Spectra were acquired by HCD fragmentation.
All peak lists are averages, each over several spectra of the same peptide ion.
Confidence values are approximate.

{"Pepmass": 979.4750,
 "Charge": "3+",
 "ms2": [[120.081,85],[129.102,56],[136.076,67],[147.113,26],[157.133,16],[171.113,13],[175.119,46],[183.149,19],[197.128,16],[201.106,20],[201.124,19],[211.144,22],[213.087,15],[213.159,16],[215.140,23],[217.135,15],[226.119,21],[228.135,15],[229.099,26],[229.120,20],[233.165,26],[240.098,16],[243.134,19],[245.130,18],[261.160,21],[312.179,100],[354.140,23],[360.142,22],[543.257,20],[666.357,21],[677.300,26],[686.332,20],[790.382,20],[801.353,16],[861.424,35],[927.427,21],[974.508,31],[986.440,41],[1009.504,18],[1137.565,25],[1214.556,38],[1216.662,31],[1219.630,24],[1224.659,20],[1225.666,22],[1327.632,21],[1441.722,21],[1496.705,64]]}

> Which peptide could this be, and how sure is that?
DRPM[Oxidation]AVN[Deamidated]GQVEILPMMYLALSYDHR
Confidence in the match: confident, 99%
Close rivals: none

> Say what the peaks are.
- 136.076: imm Y
- 171.113: internal AV
- 175.119: y1
- 183.149: internal LP-CO
- 201.106: internal PM-CO
- 201.124: internal LS
- 211.144: internal LP
- 215.140: internal EI-CO
- 228.135: internal QV
- 229.099: internal PM
- 229.120: internal VE
- 243.134: internal EI
- 312.179: y2
- 360.142: internal PMM
- 543.257: b10++
- 677.300: y5
- 686.332: b6
- 790.382: y6
- 801.353: b7
- 861.424: y7
- 974.508: y8
- 986.440: b9
- 1137.565: y9
- 1214.556: b11
- 1327.632: b12
- 1496.705: y12

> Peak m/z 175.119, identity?
m/z 175.119, ion y1, the last residue (R), charge 1+.

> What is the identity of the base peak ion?
That's y2 at m/z 312.179, in other words the last 2 residues (HR), charge 1+.